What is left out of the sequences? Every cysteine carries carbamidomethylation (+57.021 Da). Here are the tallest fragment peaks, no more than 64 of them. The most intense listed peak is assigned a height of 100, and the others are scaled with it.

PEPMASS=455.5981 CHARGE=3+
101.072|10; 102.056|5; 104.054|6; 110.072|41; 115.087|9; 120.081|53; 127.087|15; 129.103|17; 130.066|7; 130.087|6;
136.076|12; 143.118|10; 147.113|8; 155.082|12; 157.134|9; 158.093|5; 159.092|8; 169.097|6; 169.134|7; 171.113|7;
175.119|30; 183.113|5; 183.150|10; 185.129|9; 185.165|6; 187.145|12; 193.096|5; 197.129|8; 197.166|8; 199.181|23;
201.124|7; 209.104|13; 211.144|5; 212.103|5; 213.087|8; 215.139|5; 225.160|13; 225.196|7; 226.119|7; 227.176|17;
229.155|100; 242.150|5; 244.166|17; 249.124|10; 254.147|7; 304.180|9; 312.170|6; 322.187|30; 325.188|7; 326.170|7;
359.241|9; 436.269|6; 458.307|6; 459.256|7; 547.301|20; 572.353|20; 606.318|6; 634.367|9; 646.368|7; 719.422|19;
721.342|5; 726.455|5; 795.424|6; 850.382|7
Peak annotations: F immonium (120.081); H immonium (110.072); y1 (175.119); b3 (322.187); y5 (572.353); b5 (547.301); y6 (719.422); b2 (209.104); Q immonium (101.072); b3-H2O (304.180); y3 (359.241); internal PQV (325.188); b6 (646.368); y4 (458.307); y1-NH3 (158.093)
Suggested sequence: HALPQVFNVALR 99%
PTMs: none
Formula: C63H101N19O15
Theoretical neutral mass: 1363.7725 Da
Matched intensity: 36%
Cleavages seen: 8 of 11
Stretches of unproven order: H1-A2, P4-Q5, A10-L11

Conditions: The sample under study is from Streptomyces rimosus subsp. rimosus. Conditions of this sample: material: cells. Digestion: trypsin. Mass spectrometer: Q Exactive HF. Multiply charged fragments may be listed at their singly charged m/z, since the data were charge-deconvoluted.